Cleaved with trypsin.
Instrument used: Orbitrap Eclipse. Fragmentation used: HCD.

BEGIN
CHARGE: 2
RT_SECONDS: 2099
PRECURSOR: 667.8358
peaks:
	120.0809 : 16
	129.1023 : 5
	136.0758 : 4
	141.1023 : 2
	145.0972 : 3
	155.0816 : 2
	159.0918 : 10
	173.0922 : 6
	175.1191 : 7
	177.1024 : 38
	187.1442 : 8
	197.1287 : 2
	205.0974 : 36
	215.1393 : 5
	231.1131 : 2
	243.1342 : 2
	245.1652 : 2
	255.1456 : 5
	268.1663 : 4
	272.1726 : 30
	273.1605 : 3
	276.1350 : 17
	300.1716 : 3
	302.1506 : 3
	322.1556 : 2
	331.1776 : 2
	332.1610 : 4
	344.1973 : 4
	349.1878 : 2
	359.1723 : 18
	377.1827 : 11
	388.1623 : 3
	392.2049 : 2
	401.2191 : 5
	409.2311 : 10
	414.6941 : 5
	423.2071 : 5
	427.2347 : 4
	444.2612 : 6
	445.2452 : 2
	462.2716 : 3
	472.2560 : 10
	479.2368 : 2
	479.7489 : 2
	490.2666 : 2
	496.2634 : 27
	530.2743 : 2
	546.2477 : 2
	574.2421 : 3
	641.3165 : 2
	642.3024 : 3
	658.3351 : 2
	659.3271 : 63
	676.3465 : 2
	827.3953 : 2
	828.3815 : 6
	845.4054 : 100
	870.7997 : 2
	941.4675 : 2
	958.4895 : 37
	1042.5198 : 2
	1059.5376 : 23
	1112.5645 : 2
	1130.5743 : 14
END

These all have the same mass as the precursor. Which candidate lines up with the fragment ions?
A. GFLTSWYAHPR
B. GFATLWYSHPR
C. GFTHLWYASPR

Option B. b and y ions matched: 5 for A, 17 for B and 4 for C.

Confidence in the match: confident, 99%
What each peak is: 175.1191: y1, 272.1726: y2, 409.2311: y3, 496.2634: y4, 659.3271: y5, 845.4054: y6, 423.2071: y6^2+, 958.4895: y7, 479.7489: y7^2+, 1059.5376: y8, 530.2743: y8^2+, 1130.5743: y9, 205.0974: b2, 276.1350: b3, 377.1827: b4, 490.2666: b5, 676.3465: b6, 255.1456: y2-NH3, 392.2049: y3-NH3, 479.2368: y4-NH3, 641.3165: y5-H2O, 642.3024: y5-NH3, 827.3953: y6-H2O, 828.3815: y6-NH3, 414.6941: y6-NH3^2+, 941.4675: y7-NH3, 1042.5198: y8-NH3, 1112.5645: y9-H2O, 359.1723: b4-H2O, 472.2560: b5-H2O, 658.3351: b6-H2O, 177.1024: a2, 349.1878: a4, 462.2716: a5, 145.0972: internal-AT-CO, 155.0816: internal-AT-H2O, 173.0922: internal-AT, 187.1442: internal-TL-CO, 197.1287: internal-TL-H2O, 215.1393: internal-TL, 300.1716: internal-LW, 388.1623: internal-YSH, 401.2191: internal-TLW, 574.2421: internal-WYSH, 120.0809: imm F, 136.0758: imm Y, 159.0918: imm W